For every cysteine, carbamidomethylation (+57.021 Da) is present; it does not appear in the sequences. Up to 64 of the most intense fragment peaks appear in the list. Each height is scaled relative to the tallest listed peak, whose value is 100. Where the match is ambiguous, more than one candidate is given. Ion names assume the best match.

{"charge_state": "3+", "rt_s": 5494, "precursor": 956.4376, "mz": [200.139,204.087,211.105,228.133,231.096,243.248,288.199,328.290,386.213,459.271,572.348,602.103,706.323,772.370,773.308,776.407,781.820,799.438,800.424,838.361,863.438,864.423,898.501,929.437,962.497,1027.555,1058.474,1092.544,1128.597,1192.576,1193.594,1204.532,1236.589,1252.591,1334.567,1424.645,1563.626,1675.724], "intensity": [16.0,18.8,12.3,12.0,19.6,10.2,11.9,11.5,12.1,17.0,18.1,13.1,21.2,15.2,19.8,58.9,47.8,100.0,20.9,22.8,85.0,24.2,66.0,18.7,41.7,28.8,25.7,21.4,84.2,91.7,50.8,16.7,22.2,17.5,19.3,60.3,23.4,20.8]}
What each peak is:
mz,ion
288.199,y2
459.271,y4
572.348,y5
776.407,y7
863.438,y8
962.497,y9
1192.576,y11
929.437,b8
1058.474,b9
1334.567,b11
781.820,b13^2+
1675.724,b14
838.361,b14^2+
799.438,y8-64
1027.555,y10-64
1128.597,y11-64
773.308,b13-17^2+
200.139,internal NL-28
228.133,internal NL
231.096,internal TE
Leading candidate: ITNDAREEEM[+15.9949]ENNLTEVSGM[+15.9949]LGNLR
Confidence: 90%
Mods: oxidation on M10 and oxidation on M20
Elemental formula: C114H191N35O47S2
Calculated monoisotopic mass: 2866.3073 Da
Cleavages seen: 11 of 24
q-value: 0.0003
Precursor neutral mass: 2866.291 Da
Order not shown by the fragments: I1-E8, M10-E11, T15-E16, G19-M20, G22-N23, L24-R25

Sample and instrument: In terms of species, the sample is from Mytilus edulis. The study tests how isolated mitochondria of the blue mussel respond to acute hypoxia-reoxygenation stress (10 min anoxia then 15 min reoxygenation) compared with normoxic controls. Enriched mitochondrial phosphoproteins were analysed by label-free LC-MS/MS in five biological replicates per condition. Recorded for this sample: material: digestive gland mitochondria; extract: phosphoprotein enrichment; treatment: normoxic control. The protease here was trypsin. Spectra from Q Exactive.